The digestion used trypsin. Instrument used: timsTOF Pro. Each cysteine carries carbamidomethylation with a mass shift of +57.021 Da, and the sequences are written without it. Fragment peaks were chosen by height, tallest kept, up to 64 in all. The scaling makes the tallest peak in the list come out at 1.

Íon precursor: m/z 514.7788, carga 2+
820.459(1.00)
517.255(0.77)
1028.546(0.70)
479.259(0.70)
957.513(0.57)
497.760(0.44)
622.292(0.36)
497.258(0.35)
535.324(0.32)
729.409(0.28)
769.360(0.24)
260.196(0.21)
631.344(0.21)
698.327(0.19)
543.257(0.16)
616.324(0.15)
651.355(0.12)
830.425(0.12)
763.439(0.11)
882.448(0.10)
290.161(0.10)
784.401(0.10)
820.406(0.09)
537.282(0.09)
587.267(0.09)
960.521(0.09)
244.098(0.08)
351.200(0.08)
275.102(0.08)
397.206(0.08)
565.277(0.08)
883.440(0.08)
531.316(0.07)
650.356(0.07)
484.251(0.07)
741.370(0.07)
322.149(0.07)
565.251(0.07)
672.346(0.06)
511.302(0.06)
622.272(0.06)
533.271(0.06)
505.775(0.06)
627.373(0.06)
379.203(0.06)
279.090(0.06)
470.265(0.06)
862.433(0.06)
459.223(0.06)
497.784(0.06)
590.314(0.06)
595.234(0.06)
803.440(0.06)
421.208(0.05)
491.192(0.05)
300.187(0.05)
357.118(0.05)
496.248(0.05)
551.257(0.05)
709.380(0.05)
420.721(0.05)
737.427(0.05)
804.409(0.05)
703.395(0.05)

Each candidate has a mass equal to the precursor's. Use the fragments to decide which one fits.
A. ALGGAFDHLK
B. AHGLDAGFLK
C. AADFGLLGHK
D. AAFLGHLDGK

The answer is B. How many b and y ions match? 5 for A, 12 for B, 3 for C and 3 for D.

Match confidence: almost certain
Assigned peaks: 260.196: y2, 535.324: y5, 650.356: y6, 763.439: y7, 820.459: y8, 957.513: y9, 479.259: y9^2+, 379.203: b4, 565.277: b6, 622.292: b7, 769.360: b8, 882.448: b9, 803.440: y8-17, 470.265: y9-18^2+, 741.370: a8, 505.775: prec-18^2+, 1028.546: prec